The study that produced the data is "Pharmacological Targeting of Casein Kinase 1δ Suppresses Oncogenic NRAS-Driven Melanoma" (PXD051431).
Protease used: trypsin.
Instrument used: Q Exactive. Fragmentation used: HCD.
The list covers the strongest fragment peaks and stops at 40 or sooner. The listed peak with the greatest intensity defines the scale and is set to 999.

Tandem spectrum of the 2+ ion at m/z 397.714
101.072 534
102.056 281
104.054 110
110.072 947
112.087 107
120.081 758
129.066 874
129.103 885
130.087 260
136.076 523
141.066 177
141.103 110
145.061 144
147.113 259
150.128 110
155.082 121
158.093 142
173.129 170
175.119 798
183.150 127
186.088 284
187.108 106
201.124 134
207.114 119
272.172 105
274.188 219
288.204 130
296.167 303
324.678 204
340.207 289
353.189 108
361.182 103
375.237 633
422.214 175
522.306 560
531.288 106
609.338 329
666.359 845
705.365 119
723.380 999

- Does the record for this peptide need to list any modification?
  No.

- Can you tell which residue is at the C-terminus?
  Arginine [R].

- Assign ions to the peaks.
  * 175.119 = y1 +R
* 274.188 = y2 +V
* 375.237 = y3 +T
* 522.306 = y4 +F
* 609.338 = y5 +S
* 666.359 = y6 +G
* 723.380 = y7 +G
* 129.066 = b2 +AG
* 186.088 = b3 +G
* 296.167 = y5-H2O++
* 324.678 = y6-H2O++
* 705.365 = y7-H2O
* 353.189 = y7-H2O++
* 101.072 = a2
* 158.093 = a3
* 145.061 = int GS
* 173.129 = int TV-CO
* 201.124 = int TV
* 112.087 = Imm-R-NH3
* 120.081 = Imm-F

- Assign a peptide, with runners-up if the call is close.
  AGGSFTVR
Confidence: 0.99
Close rivals: none in contention